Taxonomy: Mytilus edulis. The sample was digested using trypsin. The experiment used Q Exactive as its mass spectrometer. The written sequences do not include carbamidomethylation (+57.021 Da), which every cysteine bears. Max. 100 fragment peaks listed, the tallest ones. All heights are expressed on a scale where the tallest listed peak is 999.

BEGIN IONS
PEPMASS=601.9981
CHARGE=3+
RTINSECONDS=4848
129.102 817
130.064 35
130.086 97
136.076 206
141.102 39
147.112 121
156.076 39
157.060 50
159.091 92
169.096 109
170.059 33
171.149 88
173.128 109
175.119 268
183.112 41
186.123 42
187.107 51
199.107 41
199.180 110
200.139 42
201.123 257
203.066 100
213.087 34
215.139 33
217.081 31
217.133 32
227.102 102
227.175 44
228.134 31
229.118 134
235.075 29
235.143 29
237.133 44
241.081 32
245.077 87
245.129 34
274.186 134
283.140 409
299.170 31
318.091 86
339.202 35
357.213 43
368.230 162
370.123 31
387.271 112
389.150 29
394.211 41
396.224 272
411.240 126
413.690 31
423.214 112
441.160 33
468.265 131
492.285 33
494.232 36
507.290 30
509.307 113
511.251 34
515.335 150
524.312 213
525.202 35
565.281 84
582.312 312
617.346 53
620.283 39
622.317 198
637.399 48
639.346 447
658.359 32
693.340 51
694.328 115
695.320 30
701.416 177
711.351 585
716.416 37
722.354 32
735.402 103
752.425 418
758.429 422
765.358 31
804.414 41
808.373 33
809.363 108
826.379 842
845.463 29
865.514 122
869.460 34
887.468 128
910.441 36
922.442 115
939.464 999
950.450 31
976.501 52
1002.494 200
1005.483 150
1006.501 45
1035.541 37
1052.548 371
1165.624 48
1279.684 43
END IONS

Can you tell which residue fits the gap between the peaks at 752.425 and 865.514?
The match is leucine or isoleucine (L/I): gap 113.089, residue mass 113.084.

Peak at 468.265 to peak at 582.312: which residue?
The gap comes to 114.047. The residue that fits is asparagine (N), residue mass 114.043.

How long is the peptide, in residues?
It has 16 residues.

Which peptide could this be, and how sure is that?
DLKPANILLDENGHVR
Confidence: secure, 99%

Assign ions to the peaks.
[(141.102, "int(PA-CO)"), (169.096, "int(PA)"), (175.119, "y1"), (199.180, "int(IL-CO)"), (200.139, "int(NI-CO)"), (201.123, "a2"), (217.081, "int(DE-CO)"), (227.175, "int(IL)"), (228.134, "int(NI)"), (229.118, "b2"), (237.133, "int(HV)"), (245.077, "int(DE)"), (274.186, "y2"), (283.140, "int(PAN)"), (299.170, "int(ANI)"), (339.202, "b3-H2O"), (357.213, "b3"), (396.224, "int(PANI)"), (411.240, "y3"), (413.690, "y7++"), (468.265, "y4"), (507.290, "b5-H2O"), (509.307, "int(PANIL)"), (565.281, "y5-NH3"), (582.312, "y5"), (622.317, "b6-NH3"), (639.346, "b6"), (693.340, "y6-H2O"), (694.328, "y6-NH3"), (711.351, "y6"), (735.402, "b7-NH3"), (752.425, "b7"), (808.373, "y7-H2O"), (809.363, "y7-NH3"), (826.379, "y7"), (865.514, "b8"), (922.442, "y8-NH3"), (939.464, "y8"), (1052.548, "y9"), (1165.624, "y10"), (1279.684, "y11")]